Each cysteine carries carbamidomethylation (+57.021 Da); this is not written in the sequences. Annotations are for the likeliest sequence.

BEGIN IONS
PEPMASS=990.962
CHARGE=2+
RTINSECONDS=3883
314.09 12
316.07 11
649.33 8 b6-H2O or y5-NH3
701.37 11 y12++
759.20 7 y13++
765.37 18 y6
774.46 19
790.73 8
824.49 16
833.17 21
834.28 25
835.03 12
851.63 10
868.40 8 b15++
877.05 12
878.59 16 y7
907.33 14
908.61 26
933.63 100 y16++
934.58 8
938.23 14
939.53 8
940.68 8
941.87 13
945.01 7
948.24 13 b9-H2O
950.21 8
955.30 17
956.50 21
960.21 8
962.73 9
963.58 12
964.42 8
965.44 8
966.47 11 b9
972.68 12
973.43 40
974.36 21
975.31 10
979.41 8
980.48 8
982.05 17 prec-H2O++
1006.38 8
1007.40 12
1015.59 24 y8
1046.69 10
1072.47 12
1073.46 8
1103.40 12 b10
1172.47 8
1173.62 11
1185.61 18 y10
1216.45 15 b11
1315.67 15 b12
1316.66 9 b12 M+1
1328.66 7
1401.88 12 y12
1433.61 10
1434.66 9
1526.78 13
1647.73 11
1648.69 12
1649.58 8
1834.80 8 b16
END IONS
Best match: DYGEDSEGLHIVQEYVK (very strong)
Elemental formula: C87H129N21O32 | Theoretical neutral mass: 1979.9113 Da | Bond coverage: 10 of 16 | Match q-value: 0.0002 | Stretches of unproven order: Y2-E4, S6-E7, G8-L9, Q13-Y15

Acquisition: Cleavage enzyme: trypsin. The fragmentation method was CID. Low-resolution MS/MS; allow 0.5 m/z on fragment masses.